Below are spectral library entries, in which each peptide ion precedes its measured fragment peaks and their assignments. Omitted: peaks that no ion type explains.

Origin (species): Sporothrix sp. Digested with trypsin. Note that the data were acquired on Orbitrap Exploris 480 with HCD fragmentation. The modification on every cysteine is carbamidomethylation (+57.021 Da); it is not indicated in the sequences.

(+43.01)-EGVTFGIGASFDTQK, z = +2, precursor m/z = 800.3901
120.081:100 F immonium
129.102:52 y1-H2O
130.087:12 y1-NH3
147.112:22 y1
173.056:36 b1
228.135:16 int GIG
230.078:45 b2
242.151:15 int IGA
258.147:18 y2-NH3
301.152:18 a3
329.143:23 b3
376.220:11 y3
412.181:28 b4-H2O
430.194:16 b4
725.353:16 y6
796.380:13 y7
853.405:52 y8
1023.514:36 y10
1170.584:15 y11
1271.627:23 y12
How sure: probable, 90%